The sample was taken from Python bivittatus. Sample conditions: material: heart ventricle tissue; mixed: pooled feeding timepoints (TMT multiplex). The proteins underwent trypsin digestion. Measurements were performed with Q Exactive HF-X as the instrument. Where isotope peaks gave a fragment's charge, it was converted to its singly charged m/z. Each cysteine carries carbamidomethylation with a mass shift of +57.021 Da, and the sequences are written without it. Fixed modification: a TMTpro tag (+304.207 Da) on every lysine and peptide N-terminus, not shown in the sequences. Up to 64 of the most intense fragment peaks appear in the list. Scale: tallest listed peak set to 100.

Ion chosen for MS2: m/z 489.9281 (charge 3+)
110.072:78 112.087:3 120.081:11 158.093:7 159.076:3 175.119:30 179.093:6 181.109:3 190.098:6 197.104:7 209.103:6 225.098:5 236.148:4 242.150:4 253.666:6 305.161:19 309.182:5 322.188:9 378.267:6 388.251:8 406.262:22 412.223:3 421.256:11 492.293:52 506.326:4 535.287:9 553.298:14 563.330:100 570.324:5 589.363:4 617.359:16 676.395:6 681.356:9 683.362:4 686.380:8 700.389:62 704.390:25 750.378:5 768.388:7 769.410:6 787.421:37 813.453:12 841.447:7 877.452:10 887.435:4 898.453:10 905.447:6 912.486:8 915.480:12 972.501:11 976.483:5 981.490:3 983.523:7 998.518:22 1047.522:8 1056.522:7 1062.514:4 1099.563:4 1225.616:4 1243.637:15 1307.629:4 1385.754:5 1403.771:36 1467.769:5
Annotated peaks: 175.119 -> y1, 322.188 -> y2, 421.256 -> y3, 492.293 -> y4, 563.330 -> y5, 700.389 -> y6, 787.421 -> y7, 915.480 -> y8, 1062.514 -> y9, 406.262 -> b1, 553.298 -> b2, 681.356 -> b3, 768.388 -> b4, 905.447 -> b5, 976.483 -> b6, 1047.522 -> b7, 158.093 -> y1-NH3, 305.161 -> y2-NH3, 683.362 -> y6-NH3, 769.410 -> y7-H2O, 898.453 -> y8-NH3, 998.518 -> y9-CH4SO, 535.287 -> b2-H2O, 617.359 -> b3-CH4SO, 704.390 -> b4-CH4SO, 750.378 -> b4-H2O, 841.447 -> b5-CH4SO, 887.435 -> b5-H2O, 912.486 -> b6-CH4SO, 983.523 -> b7-CH4SO, 378.267 -> a1, 877.452 -> a5, 1467.769 -> prec, 181.109 -> HA-CO internal, 197.104 -> SH-CO internal, 209.103 -> HA internal, 225.098 -> SH internal, 242.150 -> AAV internal, 110.072 -> immonium H, 112.087 -> immonium R-NH3, 120.081 -> immonium F
Proposed peptide: TM[Oxidation]QSHAAVFR - 99%
PTMs: oxidation on M2
Theoretical neutral mass: 1466.7625 Da
Error: -0.0 ppm
Matched intensity: 80%
Bonds covered: 9 of 9
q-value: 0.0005
Source protein: Succinate dehydrogenase [ubiquinone] flavoprotein subunit, mitochondrial (LOC103055336, A0A9F2RA87)
Position in protein: 293-302
Taxon: Python bivittatus
Observed mass: 1466.762 Da
Stretches of unproven order: none